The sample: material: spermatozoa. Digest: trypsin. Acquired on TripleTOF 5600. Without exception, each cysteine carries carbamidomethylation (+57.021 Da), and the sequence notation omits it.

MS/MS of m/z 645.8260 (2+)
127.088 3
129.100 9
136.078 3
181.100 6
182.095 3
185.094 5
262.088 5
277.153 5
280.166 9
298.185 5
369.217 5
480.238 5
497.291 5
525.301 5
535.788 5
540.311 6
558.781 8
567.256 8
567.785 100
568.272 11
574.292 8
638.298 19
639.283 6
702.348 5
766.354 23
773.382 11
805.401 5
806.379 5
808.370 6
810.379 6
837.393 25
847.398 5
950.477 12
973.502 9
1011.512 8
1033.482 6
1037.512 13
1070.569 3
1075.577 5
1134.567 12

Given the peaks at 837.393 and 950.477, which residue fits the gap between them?
The step is 113.084; leucine or isoleucine (L/I) has residue mass 113.084 and matches it.

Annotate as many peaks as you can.
129.100 a2, 185.094 int PS, 369.217 int PSLA, 525.301 b6, 535.788 y11-CH4SO(2+), 558.781 y11-H2O(2+), 567.256 y5, 567.785 y11(2+), 638.298 y6, 766.354 y7, 837.393 y8, 950.477 y9, 1037.512 y10, 1070.569 y11-CH4SO, 1134.567 y11

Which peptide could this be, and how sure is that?
GVPSLAQASM[Oxidation]TGR
Estimated confidence: 99%

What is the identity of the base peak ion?
The annotation at m/z 567.785 is y11(2+), which stands for the last 11 residues (PSLAQASMTGR), charge 2+.